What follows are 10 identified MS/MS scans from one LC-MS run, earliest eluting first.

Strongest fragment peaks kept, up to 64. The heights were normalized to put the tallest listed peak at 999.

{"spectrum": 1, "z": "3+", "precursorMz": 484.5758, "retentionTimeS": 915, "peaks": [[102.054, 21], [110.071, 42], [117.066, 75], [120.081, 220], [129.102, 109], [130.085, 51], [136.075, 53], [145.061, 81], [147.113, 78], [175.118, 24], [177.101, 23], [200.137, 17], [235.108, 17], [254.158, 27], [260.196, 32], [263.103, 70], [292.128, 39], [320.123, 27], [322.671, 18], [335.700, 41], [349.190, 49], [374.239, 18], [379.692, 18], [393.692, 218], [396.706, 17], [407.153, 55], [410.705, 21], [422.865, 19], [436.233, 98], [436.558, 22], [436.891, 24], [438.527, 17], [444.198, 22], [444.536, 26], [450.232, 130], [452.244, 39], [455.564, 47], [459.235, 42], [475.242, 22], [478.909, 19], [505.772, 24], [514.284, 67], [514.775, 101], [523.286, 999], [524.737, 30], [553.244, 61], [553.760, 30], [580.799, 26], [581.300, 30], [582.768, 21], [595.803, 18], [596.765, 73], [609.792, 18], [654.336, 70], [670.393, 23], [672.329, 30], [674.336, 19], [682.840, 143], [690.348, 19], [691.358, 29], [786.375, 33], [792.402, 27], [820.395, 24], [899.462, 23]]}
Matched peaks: {"147.113": "y1 +K", "260.196": "y2 +I", "374.239": "y3 +N", "792.402": "y7", "396.706": "y7++", "523.286": "y9++ +PR", "580.799": "y10++ +D", "654.336": "y11++ +F", "436.558": "y11+++", "682.840": "y12++ +G", "455.564": "y12+++", "145.061": "b2 +SG", "292.128": "b3 +F", "407.153": "b4 +D", "596.765": "b11++", "129.102": "y1-H2O", "130.085": "y1-NH3", "581.300": "y5-NH3", "514.284": "y9-H2O++", "514.775": "y9-NH3++", "674.336": "y12-NH3++", "117.066": "a2", "235.108": "internal-FD-CO", "254.158": "internal-PR", "263.103": "internal-FD", "320.123": "internal-GFD", "672.329": "internal-PRHGSH", "110.071": "imm H", "120.081": "imm F", "436.891": "y11+++ 13C"}
Peptide: SGFDPRHGSHNIK [99%]
Formula: C62H94N22O19 | Error: -0.7 ppm | Measured neutral mass: 1450.706 Da

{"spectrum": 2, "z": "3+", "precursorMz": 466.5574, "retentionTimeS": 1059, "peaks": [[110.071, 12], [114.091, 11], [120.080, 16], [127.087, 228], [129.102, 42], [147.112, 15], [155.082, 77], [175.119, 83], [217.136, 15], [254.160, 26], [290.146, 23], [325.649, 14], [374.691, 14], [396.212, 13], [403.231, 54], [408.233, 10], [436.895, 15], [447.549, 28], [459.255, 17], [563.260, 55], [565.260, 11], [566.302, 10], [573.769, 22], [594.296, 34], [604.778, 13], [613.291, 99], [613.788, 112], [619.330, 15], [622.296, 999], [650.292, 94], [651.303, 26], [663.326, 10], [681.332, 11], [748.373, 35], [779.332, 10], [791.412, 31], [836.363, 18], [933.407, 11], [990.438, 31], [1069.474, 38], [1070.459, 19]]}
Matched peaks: {"175.119": "y1 +R", "290.146": "y2 +D", "403.231": "y3 +L", "563.260": "y4 +C[+57.0215]", "650.292": "y5 +S", "325.649": "y5++", "779.332": "y6 +E", "836.363": "y7 +G", "933.407": "y8 +P", "990.438": "y9 +G", "573.769": "y10++ +R", "622.296": "y11++ +P", "447.549": "y12+++ +P", "155.082": "b2 +GP", "408.233": "b4 +PR", "619.330": "b7 +GPG", "748.373": "b8 +E", "374.691": "b8++", "565.260": "y10-NH3++", "613.291": "y11-H2O++", "613.788": "y11-NH3++", "127.087": "a2", "254.160": "internal-PR", "594.296": "internal-PRGPGE"}
Peptide: GPPRGPGESC[+57.0215]LDR [99%]
Formula: C56H92N20O20S | Error: -1.0 ppm | Measured neutral mass: 1396.650 Da

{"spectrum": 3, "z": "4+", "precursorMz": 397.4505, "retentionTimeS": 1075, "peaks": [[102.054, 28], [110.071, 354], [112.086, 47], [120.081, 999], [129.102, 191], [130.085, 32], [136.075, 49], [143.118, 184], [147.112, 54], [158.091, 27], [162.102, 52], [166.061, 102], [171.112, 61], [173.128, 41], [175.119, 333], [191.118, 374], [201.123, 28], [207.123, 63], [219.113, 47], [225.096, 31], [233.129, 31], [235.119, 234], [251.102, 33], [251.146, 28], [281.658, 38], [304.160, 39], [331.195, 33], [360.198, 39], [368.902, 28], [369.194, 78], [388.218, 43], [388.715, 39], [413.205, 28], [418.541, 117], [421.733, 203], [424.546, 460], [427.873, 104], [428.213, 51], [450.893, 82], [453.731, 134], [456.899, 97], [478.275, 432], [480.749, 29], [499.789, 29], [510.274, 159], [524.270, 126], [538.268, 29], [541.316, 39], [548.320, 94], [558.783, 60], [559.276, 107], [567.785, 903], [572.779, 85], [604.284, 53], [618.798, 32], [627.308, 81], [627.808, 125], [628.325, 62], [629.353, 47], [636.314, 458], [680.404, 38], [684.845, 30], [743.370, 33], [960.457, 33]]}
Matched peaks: {"175.119": "y1 +R", "304.160": "y2 +E", "604.284": "y4 +YH", "480.749": "y7++ +SLR", "524.270": "y8++ +S", "567.785": "y9++ +S", "636.314": "y10++ +H", "424.546": "y10+++", "684.845": "y11++ +P", "456.899": "y11+++", "219.113": "b2 +AF", "158.091": "y1-NH3", "558.783": "y9-H2O++", "559.276": "y9-NH3++", "627.308": "y10-H2O++", "627.808": "y10-NH3++", "191.118": "a2", "173.128": "internal-SL-CO", "201.123": "internal-SL", "207.123": "internal-PH-CO", "225.096": "internal-HS", "235.119": "internal-PH", "102.054": "imm E", "110.071": "imm H", "112.086": "imm R-NH3", "120.081": "imm F", "136.075": "imm Y"}
Peptide: AFPHSSSLRYHER [99%]
Formula: C70H103N23O20 | Error: -1.3 ppm | Measured neutral mass: 1585.773 Da

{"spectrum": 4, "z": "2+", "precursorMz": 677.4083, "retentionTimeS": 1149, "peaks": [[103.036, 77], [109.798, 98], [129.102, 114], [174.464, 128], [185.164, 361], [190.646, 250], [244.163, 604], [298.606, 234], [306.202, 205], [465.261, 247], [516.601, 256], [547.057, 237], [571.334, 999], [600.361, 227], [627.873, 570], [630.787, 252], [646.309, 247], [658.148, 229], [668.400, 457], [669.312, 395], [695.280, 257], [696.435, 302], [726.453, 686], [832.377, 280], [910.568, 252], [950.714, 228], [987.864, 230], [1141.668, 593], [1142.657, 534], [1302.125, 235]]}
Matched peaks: {"244.163": "y2 +PK", "726.453": "y6", "910.568": "y8 +AL", "1141.668": "y11 +GSS", "571.334": "y11++", "627.873": "y12++ +L", "129.102": "y1-H2O", "185.164": "a2", "668.400": "prec-H2O++"}
Peptide: VLGSSALPKEKPK [90%]
Formula: C61H108N16O18 | Error: -0.5 ppm | Measured neutral mass: 1352.802 Da

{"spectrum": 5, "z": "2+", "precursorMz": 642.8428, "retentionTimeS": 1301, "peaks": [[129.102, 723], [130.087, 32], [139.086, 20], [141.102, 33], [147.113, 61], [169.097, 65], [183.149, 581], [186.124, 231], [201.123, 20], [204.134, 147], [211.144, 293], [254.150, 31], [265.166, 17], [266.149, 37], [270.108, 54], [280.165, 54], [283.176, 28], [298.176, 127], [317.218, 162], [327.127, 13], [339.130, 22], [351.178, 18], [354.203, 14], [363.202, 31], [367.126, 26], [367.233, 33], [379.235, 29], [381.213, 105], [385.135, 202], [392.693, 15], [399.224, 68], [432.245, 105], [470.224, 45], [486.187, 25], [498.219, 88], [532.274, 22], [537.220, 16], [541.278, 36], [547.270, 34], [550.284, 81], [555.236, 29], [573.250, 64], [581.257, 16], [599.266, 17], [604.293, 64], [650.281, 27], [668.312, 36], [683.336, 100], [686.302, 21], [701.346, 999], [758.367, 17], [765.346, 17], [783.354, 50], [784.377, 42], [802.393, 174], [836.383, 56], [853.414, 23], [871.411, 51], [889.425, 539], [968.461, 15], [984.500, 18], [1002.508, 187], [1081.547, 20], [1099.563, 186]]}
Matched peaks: {"147.113": "y1 +K", "204.134": "y2 +G", "317.218": "y3 +L", "432.245": "y4 +D", "547.270": "y5 +D", "604.293": "y6 +G", "701.346": "y7 +P", "351.178": "y7++", "802.393": "y8 +T", "889.425": "y9 +S", "1002.508": "y10 +L", "1099.563": "y11 +P", "550.284": "y11++", "186.124": "b2 +GK", "283.176": "b3 +P", "968.461": "b10", "1081.547": "b11 +L", "541.278": "b11++", "129.102": "y1-H2O", "130.087": "y1-NH3", "683.336": "y7-H2O", "784.377": "y8-H2O", "392.693": "y8-H2O++", "871.411": "y9-H2O", "984.500": "y10-H2O", "169.097": "b2-NH3", "265.166": "b3-H2O", "266.149": "b3-NH3", "379.235": "b4-NH3", "532.274": "b11-H2O++", "183.149": "internal-PL-CO", "201.123": "internal-LS", "211.144": "internal-PL", "270.108": "internal-PGD", "280.165": "internal-PLS-H2O", "298.176": "internal-PLS", "385.135": "internal-PGDD", "399.224": "internal-PLST", "498.219": "internal-PGDDL"}
Peptide: GKPLSTPGDDLGK [99%]
Formula: C55H93N15O20 | Error: -0.8 ppm | Measured neutral mass: 1283.671 Da

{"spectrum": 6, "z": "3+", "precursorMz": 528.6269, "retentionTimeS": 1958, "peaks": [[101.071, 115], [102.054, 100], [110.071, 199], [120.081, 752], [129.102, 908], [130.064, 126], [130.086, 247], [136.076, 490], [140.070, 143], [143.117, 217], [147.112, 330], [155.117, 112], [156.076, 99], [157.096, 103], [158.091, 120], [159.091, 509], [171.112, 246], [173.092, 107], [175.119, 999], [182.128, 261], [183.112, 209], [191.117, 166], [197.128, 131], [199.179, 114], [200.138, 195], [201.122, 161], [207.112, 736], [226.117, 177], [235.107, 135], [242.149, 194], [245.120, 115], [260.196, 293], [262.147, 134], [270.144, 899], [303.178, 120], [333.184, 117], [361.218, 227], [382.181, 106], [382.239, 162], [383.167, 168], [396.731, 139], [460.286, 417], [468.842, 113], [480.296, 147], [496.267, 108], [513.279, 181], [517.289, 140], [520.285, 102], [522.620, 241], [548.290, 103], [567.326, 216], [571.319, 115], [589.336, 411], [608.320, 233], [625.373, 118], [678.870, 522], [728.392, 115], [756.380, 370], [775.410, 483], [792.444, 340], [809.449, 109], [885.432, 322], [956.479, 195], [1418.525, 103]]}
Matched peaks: {"147.112": "y1 +K", "460.286": "y4 +VVD", "775.410": "y6 +WE", "678.870": "y11++", "728.392": "y12++ +V", "809.449": "b7", "129.102": "y1-H2O", "130.086": "y1-NH3", "571.319": "y5-H2O", "885.432": "y7-H2O", "480.296": "b4-NH3", "567.326": "b5-NH3", "792.444": "b7-NH3", "101.071": "a1", "200.138": "a2", "522.620": "prec-H2O+++", "102.054": "imm E", "159.091": "imm W"}
Peptide: QVLRSPQWEVVDK [90%]
Formula: C71H114N20O21 | Error: +7.6 ppm | Measured neutral mass: 1582.859 Da

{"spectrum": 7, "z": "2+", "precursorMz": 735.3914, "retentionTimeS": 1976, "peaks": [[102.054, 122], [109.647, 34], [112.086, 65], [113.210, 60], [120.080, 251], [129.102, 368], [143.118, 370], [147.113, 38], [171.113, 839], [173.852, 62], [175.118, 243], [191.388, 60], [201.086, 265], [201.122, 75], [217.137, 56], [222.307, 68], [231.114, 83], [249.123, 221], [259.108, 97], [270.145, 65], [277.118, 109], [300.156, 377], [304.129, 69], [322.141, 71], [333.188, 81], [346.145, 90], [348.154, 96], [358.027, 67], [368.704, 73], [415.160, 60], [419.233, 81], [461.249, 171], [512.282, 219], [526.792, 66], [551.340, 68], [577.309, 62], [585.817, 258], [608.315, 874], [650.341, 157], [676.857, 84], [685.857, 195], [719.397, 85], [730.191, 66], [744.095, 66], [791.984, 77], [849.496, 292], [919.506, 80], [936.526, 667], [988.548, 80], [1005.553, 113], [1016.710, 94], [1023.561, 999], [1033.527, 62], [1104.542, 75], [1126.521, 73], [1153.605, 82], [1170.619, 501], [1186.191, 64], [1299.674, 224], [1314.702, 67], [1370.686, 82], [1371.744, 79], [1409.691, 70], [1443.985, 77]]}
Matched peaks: {"175.118": "y1 +R", "333.188": "y3 +SA", "461.249": "y4 +Q", "608.315": "y5 +F", "368.704": "y6++ +K", "849.496": "y7 +L", "936.526": "y8 +S", "1023.561": "y9 +S", "512.282": "y9++", "1170.619": "y10 +F", "585.817": "y10++", "1299.674": "y11 +E", "650.341": "y11++", "1370.686": "y12 +A", "685.857": "y12++", "171.113": "b2 +VA", "300.156": "b3 +E", "719.397": "y6-NH3", "919.506": "y8-NH3", "1005.553": "y9-H2O", "1153.605": "y10-NH3", "577.309": "y10-NH3++", "676.857": "y12-H2O++", "143.118": "a2", "201.086": "internal-AE", "201.122": "internal-SL", "249.123": "internal-EF-CO", "259.108": "internal-EF-H2O", "277.118": "internal-EF", "304.129": "internal-FSS-H2O", "322.141": "internal-FSS", "348.154": "internal-AEF", "102.054": "imm E", "112.086": "imm R-NH3", "120.080": "imm F"}
Peptide: VAEFSSLKFQSAR [99%]
Formula: C66H104N18O20 | Error: +0.6 ppm | Measured neutral mass: 1468.768 Da

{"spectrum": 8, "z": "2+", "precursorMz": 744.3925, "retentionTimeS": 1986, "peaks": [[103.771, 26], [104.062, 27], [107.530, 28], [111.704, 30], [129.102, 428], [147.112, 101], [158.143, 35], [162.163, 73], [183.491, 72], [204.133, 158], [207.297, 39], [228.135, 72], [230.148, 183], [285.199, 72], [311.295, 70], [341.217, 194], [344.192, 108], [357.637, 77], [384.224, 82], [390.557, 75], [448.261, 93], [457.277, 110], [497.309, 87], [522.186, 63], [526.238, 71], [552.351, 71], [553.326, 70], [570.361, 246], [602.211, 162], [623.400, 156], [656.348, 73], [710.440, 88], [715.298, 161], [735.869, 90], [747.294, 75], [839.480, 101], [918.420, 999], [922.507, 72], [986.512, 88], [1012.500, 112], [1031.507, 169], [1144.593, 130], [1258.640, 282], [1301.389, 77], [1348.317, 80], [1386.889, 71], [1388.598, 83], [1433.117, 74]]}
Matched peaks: {"147.112": "y1 +K", "204.133": "y2 +G", "448.261": "y4 +MI", "918.420": "y8", "1031.507": "y9 +L", "1144.593": "y10 +L", "1258.640": "y11 +N", "230.148": "b2 +TK", "344.192": "b3 +N", "457.277": "b4 +L", "570.361": "b5 +L", "129.102": "y1-H2O", "552.351": "b5-H2O", "553.326": "b5-NH3", "735.869": "prec-NH3++", "228.135": "internal-NL", "341.217": "internal-NLL", "602.211": "internal-PEDEM", "715.298": "internal-PEDEMI"}
Peptide: TKNLLPEDEMIGK [99%]
Formula: C64H110N16O22S | Error: +0.2 ppm | Measured neutral mass: 1486.770 Da

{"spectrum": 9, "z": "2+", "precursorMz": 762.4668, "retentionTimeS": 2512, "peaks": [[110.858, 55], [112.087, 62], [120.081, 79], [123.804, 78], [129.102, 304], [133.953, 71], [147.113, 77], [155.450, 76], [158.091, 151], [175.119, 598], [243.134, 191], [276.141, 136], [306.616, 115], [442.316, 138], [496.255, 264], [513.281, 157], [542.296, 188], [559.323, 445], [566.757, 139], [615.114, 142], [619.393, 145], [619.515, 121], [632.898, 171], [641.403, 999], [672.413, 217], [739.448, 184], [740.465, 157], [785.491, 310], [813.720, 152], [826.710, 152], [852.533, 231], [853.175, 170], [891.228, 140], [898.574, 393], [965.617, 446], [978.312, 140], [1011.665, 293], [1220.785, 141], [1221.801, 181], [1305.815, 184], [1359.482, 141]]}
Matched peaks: {"175.119": "y1 +R", "559.323": "y5", "672.413": "y6 +L", "785.491": "y7 +I", "898.574": "y8 +L", "1011.665": "y9 +I", "641.403": "y11++ +NR", "243.134": "b2 +IE", "513.281": "b4 +NR", "739.448": "b6 +IL", "852.533": "b7 +I", "965.617": "b8 +L", "158.091": "y1-NH3", "542.296": "y5-NH3", "632.898": "y11-NH3++", "496.255": "b4-NH3", "112.087": "imm R-NH3"}
Peptide: IENRILILPSVTR [99%]
Formula: C68H122N20O19 | Error: -0.3 ppm | Measured neutral mass: 1522.919 Da

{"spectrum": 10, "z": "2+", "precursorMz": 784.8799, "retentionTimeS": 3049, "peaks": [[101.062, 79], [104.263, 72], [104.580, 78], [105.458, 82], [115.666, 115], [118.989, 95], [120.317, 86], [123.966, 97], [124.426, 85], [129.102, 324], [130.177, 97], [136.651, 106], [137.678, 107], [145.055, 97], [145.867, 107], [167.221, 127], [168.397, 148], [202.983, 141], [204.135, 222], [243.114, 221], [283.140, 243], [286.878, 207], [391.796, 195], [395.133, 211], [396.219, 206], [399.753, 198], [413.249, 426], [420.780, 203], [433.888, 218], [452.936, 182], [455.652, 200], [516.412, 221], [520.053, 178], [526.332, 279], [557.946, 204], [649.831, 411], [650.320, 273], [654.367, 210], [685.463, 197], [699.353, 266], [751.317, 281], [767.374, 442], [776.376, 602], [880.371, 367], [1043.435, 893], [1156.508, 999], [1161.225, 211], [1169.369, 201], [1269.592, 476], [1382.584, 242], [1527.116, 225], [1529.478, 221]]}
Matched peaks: {"204.135": "y2 +GK", "751.317": "y6", "880.371": "y7 +E", "1043.435": "y8 +Y", "1156.508": "y9 +L", "1269.592": "y10 +I", "699.353": "y11++ +K", "413.249": "b4", "526.332": "b5 +L", "129.102": "y1-H2O", "283.140": "b3-NH3", "396.219": "b4-NH3", "776.376": "prec-NH3++"}
Peptide: NGKILYEC[+57.0215]NIC[+57.0215]GK [99%]
Formula: C66H109N19O21S2 | Error: -2.2 ppm | Measured neutral mass: 1567.745 Da

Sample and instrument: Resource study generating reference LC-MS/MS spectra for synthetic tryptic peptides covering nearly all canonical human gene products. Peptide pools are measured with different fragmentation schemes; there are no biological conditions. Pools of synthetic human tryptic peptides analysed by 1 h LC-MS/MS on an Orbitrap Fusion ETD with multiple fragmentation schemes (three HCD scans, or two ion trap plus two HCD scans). Fragment ions were generated by HCD. The peptides are synthetic standards.